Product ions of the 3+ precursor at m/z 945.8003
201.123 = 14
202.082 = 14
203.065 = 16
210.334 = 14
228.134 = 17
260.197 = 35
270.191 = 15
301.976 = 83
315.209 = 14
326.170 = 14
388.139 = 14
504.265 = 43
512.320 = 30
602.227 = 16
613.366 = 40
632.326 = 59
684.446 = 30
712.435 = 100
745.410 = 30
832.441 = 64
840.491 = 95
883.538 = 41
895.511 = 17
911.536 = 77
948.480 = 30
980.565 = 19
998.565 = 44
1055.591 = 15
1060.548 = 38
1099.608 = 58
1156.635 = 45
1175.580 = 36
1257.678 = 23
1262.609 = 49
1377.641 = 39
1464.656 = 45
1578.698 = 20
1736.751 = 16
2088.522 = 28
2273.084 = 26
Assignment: IRELTVQASTGTNSDSDLDSIQDEIK [99%]
PTMs: none; Monoisotopic mass: 2834.3781 Da; Precursor error: +0.3 ppm; Matched intensity: 78%; Cleavages seen: 20 of 25; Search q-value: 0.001; Measured neutral mass: 2834.379 Da
Fragment ions: 712.435 is b6 | 840.491 is b7 | 911.536 is b8 | 832.441 is y7 | 632.326 is y5 | 1099.608 is b10 | 1262.609 is y11 | 1156.635 is b11 | 1464.656 is y13 | 998.565 is b9 | 504.265 is y4 | 883.538 is a8 | 613.366 is b5 | 1377.641 is y12 | 1060.548 is y9 | 1175.580 is y10 | 260.197 is y2 | 745.410 is y6 | 512.320 is b4 | 1257.678 is b12 | 1578.698 is y14 | 980.565 is b9-H2O | 228.134 is internal-VQ | 203.065 is internal-SD | 270.191 is b2 | 202.082 is internal-NS | 201.123 is internal-TV

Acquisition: Conditions of this sample: organism: microbial community (aerobic granular sludge); extract: cation exchange resin layer extraction, protein. The protein sample was treated with trypsin for digestion. Spectra from Q Exactive HF.